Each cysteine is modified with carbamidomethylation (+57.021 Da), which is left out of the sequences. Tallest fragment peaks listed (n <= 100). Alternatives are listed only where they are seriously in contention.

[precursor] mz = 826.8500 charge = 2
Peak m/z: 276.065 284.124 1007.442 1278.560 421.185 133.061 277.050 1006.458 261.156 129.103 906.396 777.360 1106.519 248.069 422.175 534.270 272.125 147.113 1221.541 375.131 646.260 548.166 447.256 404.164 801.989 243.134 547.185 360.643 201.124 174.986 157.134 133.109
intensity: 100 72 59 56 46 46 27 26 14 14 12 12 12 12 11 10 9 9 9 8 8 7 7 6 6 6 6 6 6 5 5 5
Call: DCVGDVTEN(+0.98)QICNK
Estimated probability: 60%
Runners-up: DCVGDVTENQ(+0.98)ICNK, probability 40%
Protein: Thrombospondin-1 (THBS1, P07996)
Species: Homo sapiens
Peaks accounted for (top candidate):
| m/z | ion |
|---|---|
| 129.103 | y(1)-H2O |
| 147.113 | y(1) |
| 201.124 | VT internal |
| 248.069 | a(2) |
| 261.156 | y(2) |
| 272.125 | VGD internal |
| 276.065 | b(2) |
| 375.131 | b(3) |
| 404.164 | y(3)-NH3 |
| 421.185 | y(3) |
| 534.270 | y(4) |
| 547.185 | b(5) |
| 777.360 | y(6) |
| 906.396 | y(7) |
| 1007.442 | y(8) |
| 1106.519 | y(9) |
| 1221.541 | y(10) |
| 1278.560 | y(11) |

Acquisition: Species of origin: Homo sapiens. Recorded for this sample: material: cord blood-derived erythroid cells; fraction: SCX fraction 1; method: Q Exactive, label-free. enzyme=trypsin. Fragment ions were generated by HCD.